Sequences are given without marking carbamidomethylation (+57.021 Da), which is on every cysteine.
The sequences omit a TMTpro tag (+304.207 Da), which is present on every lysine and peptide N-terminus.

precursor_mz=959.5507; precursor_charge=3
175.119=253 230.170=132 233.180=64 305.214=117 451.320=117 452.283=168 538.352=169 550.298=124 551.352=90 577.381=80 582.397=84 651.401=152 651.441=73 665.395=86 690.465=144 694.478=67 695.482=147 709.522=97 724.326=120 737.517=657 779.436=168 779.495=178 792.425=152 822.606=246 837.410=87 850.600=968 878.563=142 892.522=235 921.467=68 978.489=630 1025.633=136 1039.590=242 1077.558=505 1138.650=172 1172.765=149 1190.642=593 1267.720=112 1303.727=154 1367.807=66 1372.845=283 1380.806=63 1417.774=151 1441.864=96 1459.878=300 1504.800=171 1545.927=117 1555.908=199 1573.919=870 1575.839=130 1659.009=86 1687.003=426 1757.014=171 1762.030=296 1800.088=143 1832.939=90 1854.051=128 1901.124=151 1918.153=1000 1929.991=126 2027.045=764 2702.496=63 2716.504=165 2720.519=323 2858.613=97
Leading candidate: KIPPGAEASNILVGELEFLDR - 99%
PTMs: only the fixed ones
Formula: C118[13C]14H216N28[15N]4O38
Calculated monoisotopic mass: 2875.6304 Da
Precursor error: -0.1 ppm
Backbone bonds with an ion: 16 of 20
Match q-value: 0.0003
Protein match: Sodium-driven chloride bicarbonate exchanger (Slc4a10, Q80ZA5)
Location: 323-343
Labelled peaks: 175.119 -> y1; 550.298 -> y4; 792.425 -> y6; 921.467 -> y7; 978.489 -> y8; 1077.558 -> y9; 1190.642 -> y10; 1303.727 -> y11; 1417.774 -> y12; 1504.800 -> y13; 1575.839 -> y14; 1832.939 -> y17; 1929.991 -> y18; 2027.045 -> y19; 737.517 -> b1; 850.600 -> b2; 1172.765 -> b6; 651.401 -> b7^2; 1372.845 -> b8; 1459.878 -> b9; 1573.919 -> b10; 1687.003 -> b11; 1800.088 -> b12; 1441.864 -> b9-H2O; 1555.908 -> b10-H2O; 709.522 -> a1; 822.606 -> a2; 1545.927 -> a10; 1659.009 -> a11; 305.214 -> cleaved tag

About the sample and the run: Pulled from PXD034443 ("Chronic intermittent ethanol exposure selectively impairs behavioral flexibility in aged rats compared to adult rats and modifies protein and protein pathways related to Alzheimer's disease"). Organism of origin: Rattus norvegicus. Conditions of this sample: material: hippocampus; time: young adult (8 weeks old at start); tmt mix: ethanol gavage and water gavage rats; fraction: 4. enzyme=trypsin. For these measurements the instrument was Q Exactive HF.